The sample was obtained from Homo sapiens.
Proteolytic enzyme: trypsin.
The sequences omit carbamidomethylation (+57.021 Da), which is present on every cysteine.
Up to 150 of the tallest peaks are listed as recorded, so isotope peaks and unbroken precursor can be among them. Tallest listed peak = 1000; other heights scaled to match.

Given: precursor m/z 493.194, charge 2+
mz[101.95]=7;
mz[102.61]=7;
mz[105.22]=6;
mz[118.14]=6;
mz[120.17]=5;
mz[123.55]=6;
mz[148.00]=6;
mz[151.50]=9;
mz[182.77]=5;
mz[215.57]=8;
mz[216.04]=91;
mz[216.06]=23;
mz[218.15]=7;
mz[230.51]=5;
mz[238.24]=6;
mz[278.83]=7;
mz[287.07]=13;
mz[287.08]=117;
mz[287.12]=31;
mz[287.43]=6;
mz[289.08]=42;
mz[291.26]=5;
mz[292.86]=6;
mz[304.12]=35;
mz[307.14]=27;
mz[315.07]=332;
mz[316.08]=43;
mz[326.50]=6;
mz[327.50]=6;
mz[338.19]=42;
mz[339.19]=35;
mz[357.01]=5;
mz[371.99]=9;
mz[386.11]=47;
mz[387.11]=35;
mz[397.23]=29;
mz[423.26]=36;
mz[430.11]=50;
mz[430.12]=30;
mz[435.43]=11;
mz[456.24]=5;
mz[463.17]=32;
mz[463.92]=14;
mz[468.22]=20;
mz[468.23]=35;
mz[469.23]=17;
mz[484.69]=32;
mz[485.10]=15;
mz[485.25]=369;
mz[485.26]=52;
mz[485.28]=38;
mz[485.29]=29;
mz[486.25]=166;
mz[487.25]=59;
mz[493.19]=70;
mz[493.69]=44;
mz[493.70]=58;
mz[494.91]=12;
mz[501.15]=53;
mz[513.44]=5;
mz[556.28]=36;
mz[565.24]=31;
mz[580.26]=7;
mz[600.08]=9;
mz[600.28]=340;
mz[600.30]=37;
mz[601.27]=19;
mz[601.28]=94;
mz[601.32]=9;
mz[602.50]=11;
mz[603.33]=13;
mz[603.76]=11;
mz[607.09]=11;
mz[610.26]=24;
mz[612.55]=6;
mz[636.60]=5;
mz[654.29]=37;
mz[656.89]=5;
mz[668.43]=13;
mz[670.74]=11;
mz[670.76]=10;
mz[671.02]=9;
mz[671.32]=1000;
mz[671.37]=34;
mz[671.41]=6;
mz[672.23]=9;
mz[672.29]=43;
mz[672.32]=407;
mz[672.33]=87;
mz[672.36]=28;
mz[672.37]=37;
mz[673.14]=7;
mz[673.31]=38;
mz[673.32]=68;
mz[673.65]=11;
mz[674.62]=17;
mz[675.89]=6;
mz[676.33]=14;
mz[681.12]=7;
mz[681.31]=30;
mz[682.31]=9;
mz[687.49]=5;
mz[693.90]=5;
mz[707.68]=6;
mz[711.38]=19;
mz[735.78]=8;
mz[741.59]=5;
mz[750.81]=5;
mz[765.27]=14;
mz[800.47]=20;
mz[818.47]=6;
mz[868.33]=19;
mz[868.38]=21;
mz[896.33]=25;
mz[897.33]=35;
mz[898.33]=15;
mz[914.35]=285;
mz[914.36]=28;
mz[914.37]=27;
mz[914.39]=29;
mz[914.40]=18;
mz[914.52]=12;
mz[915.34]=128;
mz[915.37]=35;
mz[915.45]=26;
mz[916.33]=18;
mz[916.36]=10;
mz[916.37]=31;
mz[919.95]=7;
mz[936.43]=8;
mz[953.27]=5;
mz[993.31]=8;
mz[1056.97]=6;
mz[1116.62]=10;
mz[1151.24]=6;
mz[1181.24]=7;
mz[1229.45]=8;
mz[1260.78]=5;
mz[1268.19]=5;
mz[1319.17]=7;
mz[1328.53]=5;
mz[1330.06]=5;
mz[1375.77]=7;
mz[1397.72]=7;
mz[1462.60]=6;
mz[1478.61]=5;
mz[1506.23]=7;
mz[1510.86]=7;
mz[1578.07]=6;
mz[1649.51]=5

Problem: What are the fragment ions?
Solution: y5 at 671.32, y3 at 485.25, y4 at 600.28, b2 at 315.07, y6 at 914.35, a2 at 287.08, y4 isotope at 601.28, b4 at 501.15, b3 at 386.11, b2 isotope at 316.08, y2 at 338.19, y5-NH3 at 654.29, y3-NH3 at 468.23, y6-NH3 at 897.33, precursor-NH3++ at 484.69, y6-H2O at 896.33, y3-NH3 isotope at 469.23, y6-NH3 isotope at 898.33

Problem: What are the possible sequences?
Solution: AY[Phospho]ADFYR
Confidence in the match: very high, 99%